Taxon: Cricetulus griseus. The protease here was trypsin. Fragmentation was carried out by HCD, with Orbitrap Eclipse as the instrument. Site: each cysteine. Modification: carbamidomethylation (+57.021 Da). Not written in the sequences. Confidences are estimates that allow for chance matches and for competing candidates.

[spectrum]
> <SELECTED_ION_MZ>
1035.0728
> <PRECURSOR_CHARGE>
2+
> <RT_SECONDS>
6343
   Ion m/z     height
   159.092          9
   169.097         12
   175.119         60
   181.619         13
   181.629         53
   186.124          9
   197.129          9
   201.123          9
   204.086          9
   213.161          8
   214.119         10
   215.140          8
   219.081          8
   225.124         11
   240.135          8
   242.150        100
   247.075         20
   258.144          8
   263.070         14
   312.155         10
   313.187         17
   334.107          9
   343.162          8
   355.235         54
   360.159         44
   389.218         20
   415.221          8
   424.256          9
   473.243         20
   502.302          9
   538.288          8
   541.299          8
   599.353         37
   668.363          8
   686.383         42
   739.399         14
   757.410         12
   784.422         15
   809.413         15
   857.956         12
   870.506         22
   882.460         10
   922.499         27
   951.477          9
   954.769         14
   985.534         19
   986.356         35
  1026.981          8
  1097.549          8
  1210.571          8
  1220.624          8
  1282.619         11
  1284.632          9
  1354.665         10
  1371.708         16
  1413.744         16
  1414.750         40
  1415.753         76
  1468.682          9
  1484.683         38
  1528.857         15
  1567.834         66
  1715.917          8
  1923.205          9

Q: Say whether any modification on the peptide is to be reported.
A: No modifications to list.

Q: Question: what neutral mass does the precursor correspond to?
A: The expression (m/z − 1.00728) × 2 evaluates to 2068.131 Da.

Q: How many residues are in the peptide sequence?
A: The peptide has 19 residues.

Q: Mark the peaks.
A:
mz,ion
389.218,y3+
686.383,y6+
870.506,y8+
985.534,y9+
1371.708,y13+
784.422,y15++
857.956,y16++
242.150,b2+
355.235,b3+
502.302,b4+
599.353,b5+
1567.834,b15+
258.144,y2-NH3+
541.299,y10-NH3++
225.124,b2-NH3+
312.155,internal PVD

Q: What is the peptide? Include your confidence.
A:
  IQIFPVDSAIDAISPLNQK	near certain, 99%

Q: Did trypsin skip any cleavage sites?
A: None.

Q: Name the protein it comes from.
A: Protein phosphatase 1 regulatory subunit 21 (Ppp1r21, A0A9J7JSV8), residues 281 to 299 (other genes whose proteins hold it: 2).

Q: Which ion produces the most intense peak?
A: m/z 242.150 corresponds to b2+, i.e. the first 2 residues (IQ), charge 1+.